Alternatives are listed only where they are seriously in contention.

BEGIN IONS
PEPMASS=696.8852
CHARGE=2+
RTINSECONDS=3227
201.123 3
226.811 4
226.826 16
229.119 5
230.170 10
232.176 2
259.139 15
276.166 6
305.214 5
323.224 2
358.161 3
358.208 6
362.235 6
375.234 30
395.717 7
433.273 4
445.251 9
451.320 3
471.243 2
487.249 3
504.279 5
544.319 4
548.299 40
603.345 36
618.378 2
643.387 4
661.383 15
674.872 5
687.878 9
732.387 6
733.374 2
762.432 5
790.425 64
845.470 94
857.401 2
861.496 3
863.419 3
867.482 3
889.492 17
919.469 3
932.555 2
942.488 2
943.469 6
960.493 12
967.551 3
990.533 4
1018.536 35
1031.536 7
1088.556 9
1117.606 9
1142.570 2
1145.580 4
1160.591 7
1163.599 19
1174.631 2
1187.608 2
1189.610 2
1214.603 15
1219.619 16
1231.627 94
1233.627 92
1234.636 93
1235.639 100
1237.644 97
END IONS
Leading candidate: [TMTpro]-GADLEVEVTR
Certainty: near certain
Molecular formula: C53[13C]7H102N14[15N]2O21
Calculated monoisotopic mass: 1391.7581 Da
Share of listed intensity explained: 41%
Taxon: Bdellovibrio bacteriovorus
Observed mass: 1391.756 Da
Residues the ladder does not order: T9-R10
Labelled peaks: 259.139 -> y2-NH3; 276.166 -> y2; 305.214 -> intact tag; 358.161 -> int DLE; 358.208 -> y3-NH3; 362.235 -> b1; 375.234 -> y3; 433.273 -> b2; 471.243 -> int LEVE; 487.249 -> y4-NH3; 504.279 -> y4; 548.299 -> b3; 603.345 -> y5; 661.383 -> b4; 687.878 -> prec-H2O(2+); 732.387 -> y6; 762.432 -> a5; 790.425 -> b5; 845.470 -> y7; 861.496 -> a6; 889.492 -> b6; 942.488 -> y8-H2O; 943.469 -> y8-NH3; 960.493 -> y8; 1018.536 -> b7; 1031.536 -> y9; 1117.606 -> b8

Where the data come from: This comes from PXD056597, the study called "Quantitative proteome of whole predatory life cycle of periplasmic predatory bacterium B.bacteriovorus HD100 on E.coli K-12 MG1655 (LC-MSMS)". The sample analysed here came from Bdellovibrio bacteriovorus HD100. The sample: strain: HD100 and K-12 MG1655; material: cell pellet; genotype: wild type; medium: Ca/HEPES buffer. Enzymatic digestion was performed using trypsin. Measured on Orbitrap Fusion Lumos.